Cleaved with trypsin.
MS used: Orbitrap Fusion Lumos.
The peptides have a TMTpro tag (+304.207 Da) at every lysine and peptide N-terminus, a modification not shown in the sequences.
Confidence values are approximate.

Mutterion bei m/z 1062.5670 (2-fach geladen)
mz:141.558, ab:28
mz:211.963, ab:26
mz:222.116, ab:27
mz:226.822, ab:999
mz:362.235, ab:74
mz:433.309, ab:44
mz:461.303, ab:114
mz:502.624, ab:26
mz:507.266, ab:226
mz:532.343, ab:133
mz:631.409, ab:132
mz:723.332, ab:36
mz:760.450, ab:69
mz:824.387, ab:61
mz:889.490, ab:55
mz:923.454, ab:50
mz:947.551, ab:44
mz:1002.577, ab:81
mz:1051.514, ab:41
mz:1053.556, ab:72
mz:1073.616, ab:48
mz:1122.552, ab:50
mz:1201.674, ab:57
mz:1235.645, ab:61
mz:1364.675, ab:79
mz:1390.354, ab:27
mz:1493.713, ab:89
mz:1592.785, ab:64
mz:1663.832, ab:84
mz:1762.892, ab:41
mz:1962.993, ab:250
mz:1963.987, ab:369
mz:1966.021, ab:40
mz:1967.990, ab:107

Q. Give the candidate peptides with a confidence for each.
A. GVAVEELAQVTTDNFAR (almost certain)

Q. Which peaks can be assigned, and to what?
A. b1+ = 362.235, a2+ = 433.309, b2+ = 461.303, y4+ = 507.266, b3+ = 532.343, b4+ = 631.409, b5+ = 760.450, y7+ = 824.387, b6+ = 889.490, y8+ = 923.454, b7+ = 1002.577, y9+ = 1051.514, precursor-H2O++ = 1053.556, b8+ = 1073.616, y10+ = 1122.552, b9+ = 1201.674, y11+ = 1235.645, y12+ = 1364.675, y13+ = 1493.713, y14+ = 1592.785, y15+ = 1663.832, y16+ = 1762.892

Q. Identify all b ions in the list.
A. b1, b2, b3, b4, b5, b6, b7, b8 and b9.

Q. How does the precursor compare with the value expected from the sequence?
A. Calc. m/z 1062.5664, error +0.5 ppm.

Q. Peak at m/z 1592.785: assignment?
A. m/z 1592.785, ion y14+, the last 14 residues (VEELAQVTTDNFAR), charge 1+.